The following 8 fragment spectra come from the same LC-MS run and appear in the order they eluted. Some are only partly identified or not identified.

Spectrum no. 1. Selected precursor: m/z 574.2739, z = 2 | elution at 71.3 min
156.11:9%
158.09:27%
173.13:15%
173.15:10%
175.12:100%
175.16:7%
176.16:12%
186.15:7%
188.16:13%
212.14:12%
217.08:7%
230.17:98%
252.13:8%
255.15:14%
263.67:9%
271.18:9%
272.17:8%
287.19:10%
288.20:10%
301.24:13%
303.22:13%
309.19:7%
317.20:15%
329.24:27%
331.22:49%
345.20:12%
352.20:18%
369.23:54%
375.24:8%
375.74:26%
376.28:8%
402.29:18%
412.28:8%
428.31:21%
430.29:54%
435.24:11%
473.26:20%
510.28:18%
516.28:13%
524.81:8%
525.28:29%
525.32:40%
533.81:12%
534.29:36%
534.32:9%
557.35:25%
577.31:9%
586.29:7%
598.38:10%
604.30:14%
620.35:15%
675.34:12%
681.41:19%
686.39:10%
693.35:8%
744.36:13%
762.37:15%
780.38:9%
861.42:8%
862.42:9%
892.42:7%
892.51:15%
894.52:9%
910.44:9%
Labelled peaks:
  175.12 y1+ +R
  288.20 y2+ +L
  375.24 y3+ +S
  577.31 y5+ +MA
  317.20 b1+ +(+229.16)-S
  158.09 y1-NH3+
  271.18 y2-NH3+
  473.26 b3-H3PO4+
  604.30 b4-H3PO4+
  675.34 b5-H3PO4+
  762.37 b6-H3PO4+
  525.28 parent-H3PO4++
  230.17 cleaved tag
Peptide candidates:
* (+229.16)-SSS(+79.97)MASLR [75%]
* (+229.16)-SS(+79.97)SMASLR [20%]
The fragments leave the site open.

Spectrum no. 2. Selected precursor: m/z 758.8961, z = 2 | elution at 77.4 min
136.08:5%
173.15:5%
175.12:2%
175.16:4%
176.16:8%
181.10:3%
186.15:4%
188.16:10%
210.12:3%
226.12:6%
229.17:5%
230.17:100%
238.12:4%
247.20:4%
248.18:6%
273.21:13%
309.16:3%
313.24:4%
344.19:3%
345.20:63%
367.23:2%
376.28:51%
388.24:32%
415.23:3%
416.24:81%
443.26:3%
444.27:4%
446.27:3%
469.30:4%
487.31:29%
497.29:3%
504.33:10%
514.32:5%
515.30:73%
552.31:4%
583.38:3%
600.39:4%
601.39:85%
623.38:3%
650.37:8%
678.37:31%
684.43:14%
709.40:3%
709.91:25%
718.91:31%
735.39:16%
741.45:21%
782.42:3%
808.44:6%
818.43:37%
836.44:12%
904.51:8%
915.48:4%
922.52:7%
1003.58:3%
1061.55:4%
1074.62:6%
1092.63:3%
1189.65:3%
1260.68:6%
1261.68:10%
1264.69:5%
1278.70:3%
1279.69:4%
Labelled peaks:
  376.28 y1+ +K(+229.16)
  504.33 y2+ +Q
  601.39 y3+ +P
  345.20 b1+ +(+229.16)-D
  416.24 b2+ +A
  515.30 b3+ +V
  678.37 b4+ +Y
  735.39 b5+ +G
  583.38 y3-H2O+
  684.43 y4-H3PO4+
  741.45 y5-H3PO4+
  904.51 y6-H3PO4+
  1003.58 y7-H3PO4+
  1074.62 y8-H3PO4+
  497.29 b3-H2O+
  818.43 b6-H3PO4+
  915.48 b7-H3PO4+
  388.24 a2+
  487.31 a3+
  650.37 a4+
  709.91 parent-H3PO4++
  226.12 internal PQ
  136.08 imm. Y
  230.17 cleaved tag
Peptide candidates:
* (+229.16)-DAVYGT(+79.97)PQK(+229.16) [99%]

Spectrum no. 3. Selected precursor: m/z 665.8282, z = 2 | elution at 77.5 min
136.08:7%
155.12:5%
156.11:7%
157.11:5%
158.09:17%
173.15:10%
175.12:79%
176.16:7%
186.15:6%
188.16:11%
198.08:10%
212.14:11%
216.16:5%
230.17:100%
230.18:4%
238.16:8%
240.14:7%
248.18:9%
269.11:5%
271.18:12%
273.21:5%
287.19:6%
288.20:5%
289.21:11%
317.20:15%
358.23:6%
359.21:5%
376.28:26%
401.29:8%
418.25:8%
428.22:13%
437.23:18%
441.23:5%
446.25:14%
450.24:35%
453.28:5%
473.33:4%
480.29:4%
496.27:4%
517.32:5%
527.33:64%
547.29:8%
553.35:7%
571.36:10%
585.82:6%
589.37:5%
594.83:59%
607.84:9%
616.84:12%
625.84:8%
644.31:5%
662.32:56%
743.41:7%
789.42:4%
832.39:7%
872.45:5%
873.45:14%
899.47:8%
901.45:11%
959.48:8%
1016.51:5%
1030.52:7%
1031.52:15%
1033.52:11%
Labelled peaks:
  175.12 y1+ +R
  288.20 y2+ +I
  401.29 y3+ +L
  317.20 b1+ +(+229.16)-S
  446.25 b2+ +E
  547.29 b3+ +T
  662.32 b4+ +D
  157.11 y1-H2O+
  158.09 y1-NH3+
  271.18 y2-NH3+
  571.36 y5-H3PO4+
  644.31 b4-H2O+
  832.39 b6-H3PO4+
  289.21 a1+
  418.25 a2+
  616.84 parent-H3PO4++
  230.17 cleaved tag
Peptide candidates:
* (+229.16)-SETDTS(+79.97)LIR [80%]
* (+229.16)-SETDT(+79.97)SLIR [20%]
The fragments leave the site open.

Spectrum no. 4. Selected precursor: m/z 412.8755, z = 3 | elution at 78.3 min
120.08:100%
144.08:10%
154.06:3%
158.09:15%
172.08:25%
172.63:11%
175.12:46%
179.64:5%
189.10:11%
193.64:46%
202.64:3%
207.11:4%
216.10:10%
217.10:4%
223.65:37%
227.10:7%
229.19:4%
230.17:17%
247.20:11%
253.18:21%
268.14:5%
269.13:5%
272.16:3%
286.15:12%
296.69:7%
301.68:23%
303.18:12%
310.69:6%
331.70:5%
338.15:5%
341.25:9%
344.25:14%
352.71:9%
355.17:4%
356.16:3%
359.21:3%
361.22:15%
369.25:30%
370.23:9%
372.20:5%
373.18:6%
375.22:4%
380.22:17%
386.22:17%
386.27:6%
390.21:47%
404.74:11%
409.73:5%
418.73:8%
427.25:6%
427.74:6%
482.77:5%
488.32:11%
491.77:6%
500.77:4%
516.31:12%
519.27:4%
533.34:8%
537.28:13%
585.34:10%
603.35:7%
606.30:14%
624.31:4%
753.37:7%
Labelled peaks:
  175.12 y1+ +R
  303.18 y2+ +Q
  390.21 y3+ +S
  537.28 y4+ +F
  386.27 b1+ +(+229.16)-R
  193.64 b1++
  533.34 b2+ +F
  158.09 y1-NH3+
  286.15 y2-NH3+
  372.20 y3-H2O+
  373.18 y3-NH3+
  519.27 y4-H2O+
  606.30 y5-H3PO4+
  753.37 y6-H3PO4+
  516.31 b2-NH3+
  301.68 b3-H3PO4++
  375.22 b4-H3PO4++
  418.73 b5-H3PO4++
  482.77 b6-H3PO4++
  380.22 parent-H3PO4+++
  216.10 internal SQ
  120.08 imm. F
  230.17 cleaved tag
Peptide candidates:
* (+229.16)-RFS(+79.97)FSQR [99%]

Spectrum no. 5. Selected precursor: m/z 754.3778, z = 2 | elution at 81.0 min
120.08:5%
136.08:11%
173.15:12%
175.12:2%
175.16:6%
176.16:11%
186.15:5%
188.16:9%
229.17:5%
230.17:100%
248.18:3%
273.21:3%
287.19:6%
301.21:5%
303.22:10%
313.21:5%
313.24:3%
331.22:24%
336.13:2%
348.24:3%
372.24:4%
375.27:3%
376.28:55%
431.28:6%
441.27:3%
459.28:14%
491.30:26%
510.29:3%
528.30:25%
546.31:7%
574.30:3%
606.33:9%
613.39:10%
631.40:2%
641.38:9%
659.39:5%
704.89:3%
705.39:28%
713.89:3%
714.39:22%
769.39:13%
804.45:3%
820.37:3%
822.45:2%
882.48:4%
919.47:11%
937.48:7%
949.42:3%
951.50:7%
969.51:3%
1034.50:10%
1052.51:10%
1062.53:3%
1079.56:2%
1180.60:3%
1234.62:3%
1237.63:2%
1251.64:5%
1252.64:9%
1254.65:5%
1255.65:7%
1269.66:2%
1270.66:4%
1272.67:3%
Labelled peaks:
  376.28 y1+ +K(+229.16)
  491.30 y2+ +D
  606.33 y3+ +D
  769.39 y4+ +Y
  882.48 y5+ +I
  331.22 b1+ +(+229.16)-T
  459.28 b2+ +Q
  951.50 y6-H3PO4+
  1079.56 y7-H3PO4+
  441.27 b2-H2O+
  528.30 b3-H3PO4+
  641.38 b4-H3PO4+
  804.45 b5-H3PO4+
  919.47 b6-H3PO4+
  1034.50 b7-H3PO4+
  303.22 a1+
  431.28 a2+
  705.39 parent-H3PO4++
  136.08 imm. Y
  230.17 cleaved tag
Peptide candidates:
* (+229.16)-TQS(+79.97)IYDDK(+229.16) [99%]

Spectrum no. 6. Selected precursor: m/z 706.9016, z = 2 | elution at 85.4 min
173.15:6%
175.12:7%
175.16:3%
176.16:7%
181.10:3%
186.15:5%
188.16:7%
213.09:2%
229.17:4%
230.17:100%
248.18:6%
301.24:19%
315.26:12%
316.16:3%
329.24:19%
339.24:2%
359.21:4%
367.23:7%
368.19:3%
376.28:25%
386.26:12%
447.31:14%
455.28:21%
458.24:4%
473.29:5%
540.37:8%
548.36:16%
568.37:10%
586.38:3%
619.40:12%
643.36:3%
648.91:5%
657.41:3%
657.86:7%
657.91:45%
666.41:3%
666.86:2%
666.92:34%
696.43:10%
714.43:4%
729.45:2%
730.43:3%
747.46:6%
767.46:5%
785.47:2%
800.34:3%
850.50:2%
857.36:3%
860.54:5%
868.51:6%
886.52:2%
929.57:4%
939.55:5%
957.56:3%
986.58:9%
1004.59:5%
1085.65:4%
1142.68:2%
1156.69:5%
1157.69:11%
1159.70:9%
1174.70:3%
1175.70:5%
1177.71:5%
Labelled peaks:
  376.28 y1+ +K(+229.16)
  447.31 y2+ +A
  548.36 y3+ +T
  619.40 y4+ +A
  747.46 y5+ +Q
  860.54 y6+ +L
  329.24 b1+ +(+229.16)-V
  386.26 b2+ +G
  729.45 y5-H2O+
  730.43 y5-NH3+
  929.57 y7-H3PO4+
  986.58 y8-H3PO4+
  455.28 b3-H3PO4+
  568.37 b4-H3PO4+
  696.43 b5-H3PO4+
  767.46 b6-H3PO4+
  868.51 b7-H3PO4+
  939.55 b8-H3PO4+
  301.24 a1+
  657.91 parent-H3PO4++
  230.17 cleaved tag
Peptide candidates:
* (+229.16)-VGS(+79.97)LQATAK(+229.16) [99%]

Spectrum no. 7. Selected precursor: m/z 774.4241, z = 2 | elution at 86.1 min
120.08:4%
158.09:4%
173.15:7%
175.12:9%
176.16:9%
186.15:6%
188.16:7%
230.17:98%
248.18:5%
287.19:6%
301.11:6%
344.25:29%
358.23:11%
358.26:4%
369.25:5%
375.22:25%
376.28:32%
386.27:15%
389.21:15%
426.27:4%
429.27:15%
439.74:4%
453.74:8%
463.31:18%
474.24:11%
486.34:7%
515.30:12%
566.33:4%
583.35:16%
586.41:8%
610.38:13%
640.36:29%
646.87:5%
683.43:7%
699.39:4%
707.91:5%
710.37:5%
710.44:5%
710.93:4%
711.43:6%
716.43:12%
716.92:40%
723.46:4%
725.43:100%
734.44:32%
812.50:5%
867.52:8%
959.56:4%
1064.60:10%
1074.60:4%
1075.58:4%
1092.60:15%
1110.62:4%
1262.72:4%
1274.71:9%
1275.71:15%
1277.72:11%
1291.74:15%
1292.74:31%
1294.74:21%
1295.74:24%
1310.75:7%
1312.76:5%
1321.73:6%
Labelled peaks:
  376.28 y1+ +K(+229.16)
  463.31 y2+ +S
  610.38 y3+ +F
  723.46 y4+ +I
  867.52 y6+ +GS
  386.27 b1+ +(+229.16)-R
  358.26 y1-H2O+
  1064.60 y9-H3PO4+
  426.27 b2-NH3+
  583.35 b4-H3PO4+
  1074.60 b9-H3PO4+
  486.34 a3+
  725.43 parent-H3PO4++
  120.08 imm. F
  230.17 cleaved tag
Peptide candidates:
* (+229.16)-RGAS(+79.97)GSIFSK(+229.16) [98%]

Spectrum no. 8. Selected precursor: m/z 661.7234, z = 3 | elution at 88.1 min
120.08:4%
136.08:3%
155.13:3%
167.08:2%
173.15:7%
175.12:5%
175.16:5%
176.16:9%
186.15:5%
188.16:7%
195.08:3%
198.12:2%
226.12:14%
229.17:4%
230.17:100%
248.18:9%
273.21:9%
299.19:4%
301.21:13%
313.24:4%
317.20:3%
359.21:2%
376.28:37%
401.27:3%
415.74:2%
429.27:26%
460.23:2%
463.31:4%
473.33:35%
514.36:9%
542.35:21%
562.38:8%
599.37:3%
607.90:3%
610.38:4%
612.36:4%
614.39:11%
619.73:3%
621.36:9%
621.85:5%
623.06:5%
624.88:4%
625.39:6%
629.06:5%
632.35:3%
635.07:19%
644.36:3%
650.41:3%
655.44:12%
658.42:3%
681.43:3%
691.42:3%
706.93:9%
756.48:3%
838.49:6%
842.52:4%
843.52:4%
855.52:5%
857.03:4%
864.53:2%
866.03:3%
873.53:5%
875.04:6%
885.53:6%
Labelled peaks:
  376.28 y1+ +K(+229.16)
  473.33 y2+ +P
  301.21 b1+ +(+229.16)-A
  429.27 b2+ +Q
  542.35 b3+ +I
  655.44 b4+ +I
  756.48 b5+ +T
  885.53 b6+ +E
  706.93 b9-H3PO4++
  273.21 a1+
  401.27 a2+
  514.36 a3+
  629.06 parent-H3PO4+++
  230.17 cleaved tag
Peptide candidates:
* (+229.16)-AQIITEK(+229.16)TS(+79.97)PK(+229.16) [85%]
* (+229.16)-AQIITEK(+229.16)T(+79.97)SPK(+229.16) [10%]
The fragments leave the site open.

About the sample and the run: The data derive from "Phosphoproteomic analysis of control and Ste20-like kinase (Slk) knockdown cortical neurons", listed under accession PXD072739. The sample was taken from Mus musculus. Sample conditions: material: cultured cortical neurons; time: 14-15 days in vitro; medium: Basal Medium Eagle with B-27, FBS, glucose, L-glutamine; extract: phosphopeptide enrichment; mixed conditions: control vector (channels 126-128C) and Slk knockdown shRNA (channels 129N-131). Protease: trypsin. Spectra were acquired by HCD fragmentation; the instrument was Q Exactive.